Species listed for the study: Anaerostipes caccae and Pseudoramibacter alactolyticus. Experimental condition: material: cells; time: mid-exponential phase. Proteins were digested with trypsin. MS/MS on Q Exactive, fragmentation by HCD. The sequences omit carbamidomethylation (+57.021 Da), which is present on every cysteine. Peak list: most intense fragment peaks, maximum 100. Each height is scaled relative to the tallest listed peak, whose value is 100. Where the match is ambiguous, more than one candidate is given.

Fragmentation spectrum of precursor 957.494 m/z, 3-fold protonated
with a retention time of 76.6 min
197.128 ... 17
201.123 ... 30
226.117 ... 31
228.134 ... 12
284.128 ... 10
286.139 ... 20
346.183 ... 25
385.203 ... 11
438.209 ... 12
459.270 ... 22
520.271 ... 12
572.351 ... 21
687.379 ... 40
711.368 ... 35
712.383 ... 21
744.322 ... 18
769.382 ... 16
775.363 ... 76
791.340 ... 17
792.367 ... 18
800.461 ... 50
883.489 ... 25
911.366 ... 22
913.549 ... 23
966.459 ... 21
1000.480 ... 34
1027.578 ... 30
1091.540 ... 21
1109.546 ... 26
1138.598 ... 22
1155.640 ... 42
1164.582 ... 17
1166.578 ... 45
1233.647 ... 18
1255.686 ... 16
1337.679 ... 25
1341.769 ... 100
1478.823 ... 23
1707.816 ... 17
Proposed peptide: GVEVYFAGNNISSDYVQNLIDIIGNR (confidence 90%)
Mods: none; Chemical formula: C127H196N34O42; Share of listed intensity explained: 29%; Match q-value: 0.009; Observed mass: 2869.460 Da; Residues whose order the peaks leave open: G1-E3, Y5-I11, S12-V16, G24-R26
Explained peaks: 286.14 b3 | 346.18 y3 | 385.20 b4 | 459.27 y4 | 572.35 y5 | 687.38 y6 | 800.46 y7 | 913.55 y8 | 1027.58 y9 | 1155.64 y10 | 1164.58 b11